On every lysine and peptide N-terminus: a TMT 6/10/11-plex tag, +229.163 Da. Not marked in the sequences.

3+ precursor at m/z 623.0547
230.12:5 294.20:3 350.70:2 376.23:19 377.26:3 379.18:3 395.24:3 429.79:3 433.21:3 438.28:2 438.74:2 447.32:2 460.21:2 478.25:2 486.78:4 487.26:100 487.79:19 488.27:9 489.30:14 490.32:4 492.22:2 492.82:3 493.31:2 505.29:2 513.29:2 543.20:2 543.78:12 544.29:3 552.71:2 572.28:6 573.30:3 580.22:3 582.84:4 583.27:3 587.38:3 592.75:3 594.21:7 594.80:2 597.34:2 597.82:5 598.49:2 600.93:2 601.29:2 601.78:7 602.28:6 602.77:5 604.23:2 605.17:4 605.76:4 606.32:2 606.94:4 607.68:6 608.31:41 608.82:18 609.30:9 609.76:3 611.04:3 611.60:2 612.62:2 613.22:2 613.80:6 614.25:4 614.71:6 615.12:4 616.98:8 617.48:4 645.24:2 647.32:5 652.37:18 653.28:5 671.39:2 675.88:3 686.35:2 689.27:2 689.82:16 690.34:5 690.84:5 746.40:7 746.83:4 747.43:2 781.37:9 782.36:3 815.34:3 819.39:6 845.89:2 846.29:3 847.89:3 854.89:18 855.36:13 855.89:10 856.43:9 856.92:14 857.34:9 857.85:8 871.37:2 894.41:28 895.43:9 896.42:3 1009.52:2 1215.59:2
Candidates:
* KLGTDLEYLK | 99%
Modifications: only the fixed ones | Elemental formula: C78[13C]12H150N15[15N]3O23 | Monoisotopic mass: 1866.1435 Da | Intensity explained: 44% | Protein: UDP-N-acetylglucosamine--peptide N-acetylglucosaminyltransferase 110 kDa subunit (OGT, O15294) | Protein's organism: Homo sapiens
What each peak is:
m/z 487.26: b5^2
m/z 608.31: b7^2
m/z 894.41: y5
m/z 376.23: y1
m/z 652.37: y3
m/z 689.82: b8^2
m/z 489.30: y2
m/z 543.78: b6^2
m/z 895.43: y5 isotope
m/z 781.37: y4
m/z 746.40: b9^2
m/z 653.28: y3 isotope
m/z 490.32: y2 isotope
m/z 587.38: b1
m/z 377.26: y1 isotope
m/z 782.36: y4 isotope
m/z 1215.59: b7
m/z 1009.52: y6

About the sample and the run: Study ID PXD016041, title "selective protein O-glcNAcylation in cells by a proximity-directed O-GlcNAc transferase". Source species: Homo sapiens. Proteins were subjected to digestion with trypsin. The peptide ions were fragmented by CID; the mass spectrometer was LTQ Orbitrap. Low-resolution MS/MS; allow 0.5 m/z on fragment masses.